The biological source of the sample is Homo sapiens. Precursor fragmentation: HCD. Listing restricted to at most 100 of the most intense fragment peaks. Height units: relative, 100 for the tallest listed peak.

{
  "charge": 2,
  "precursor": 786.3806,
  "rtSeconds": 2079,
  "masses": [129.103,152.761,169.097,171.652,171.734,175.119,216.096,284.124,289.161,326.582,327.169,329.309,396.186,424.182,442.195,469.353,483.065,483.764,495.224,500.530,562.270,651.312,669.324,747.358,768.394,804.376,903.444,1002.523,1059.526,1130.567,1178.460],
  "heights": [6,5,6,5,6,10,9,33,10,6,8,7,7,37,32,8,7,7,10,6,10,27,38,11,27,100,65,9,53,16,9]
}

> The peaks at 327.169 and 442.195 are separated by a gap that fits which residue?
The distance between the peaks is 115.026, which fits the residue mass of aspartate (D), 115.027.

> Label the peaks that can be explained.
175.119 y1, 289.161 y2, 562.270 y4, 747.358 y6, 804.376 y7, 903.444 y8, 1002.523 y9, 1059.526 y10, 1130.567 y11, 327.169 b4, 442.195 b5, 669.324 b8, 768.394 b9, 424.182 b5-18, 495.224 b6-18, 651.312 b8-18, 169.097 PA internal, 216.096 QS internal, 284.124 PAD internal

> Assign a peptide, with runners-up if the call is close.
TGPADAGVVGGQSWNR
How sure: confident

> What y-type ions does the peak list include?
y1, y2, y4, y6, y7, y8, y9, y10 and y11.

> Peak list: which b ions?
b4, b5, b8 and b9.

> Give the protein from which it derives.
IQ domain-containing protein N (IQCN, Q9H0B3), residues 872 to 887.

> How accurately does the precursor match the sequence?
From the calculated m/z, 786.3817, an error of -1.4 ppm follows.